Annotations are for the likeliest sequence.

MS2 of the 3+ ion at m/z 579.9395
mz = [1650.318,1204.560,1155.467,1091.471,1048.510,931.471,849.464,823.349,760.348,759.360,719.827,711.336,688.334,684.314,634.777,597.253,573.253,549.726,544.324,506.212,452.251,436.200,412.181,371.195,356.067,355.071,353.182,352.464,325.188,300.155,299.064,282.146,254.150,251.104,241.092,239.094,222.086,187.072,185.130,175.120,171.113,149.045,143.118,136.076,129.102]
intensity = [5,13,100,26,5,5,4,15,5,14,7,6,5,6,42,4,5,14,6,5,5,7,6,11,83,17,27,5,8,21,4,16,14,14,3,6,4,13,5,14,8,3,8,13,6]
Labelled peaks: 175.120 [y1], 436.200 [y3], 573.253 [y4], 823.349 [y6], 412.181 [y6^2], 506.212 [y8^2], 549.726 [y9^2], 1155.467 [y10], 634.777 [y11^2], 684.314 [y12^2], 719.827 [y13^2], 187.072 [b2], 300.155 [b3], 371.195 [b4], 1091.471 [y10-64], 1204.560 [y11-64], 282.146 [b3-18], 353.182 [b4-18], 452.251 [b5-18], 143.118 [int(GI-28)], 171.113 [int(GI)], 185.130 [int(IA)], 251.104 [int(SY)], 136.076 [Y immonium]
ID: EGIAVLGSGMSYHNM[Oxidation]R
Conf.: near certain, 99%
Mods: oxidation on M15 | Formula: C72H116N22O24S2 | Calculated mass: 1736.7974 Da | Error: -0.4 ppm | Cleavages seen: 11 of 15 | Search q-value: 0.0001

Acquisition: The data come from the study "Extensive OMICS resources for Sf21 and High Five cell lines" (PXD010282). The study's record names Spodoptera frugiperda and Trichoplusia ni. Conditions of this sample: strain: High Five; material: cells; extract: tryptic peptides, high pH reversed-phase prefractionated; method: MaxQuant Andromeda peak list, HCD FTMS. Digestion enzyme: trypsin. The software merged each recognised isotope cluster into one peak at charge 1.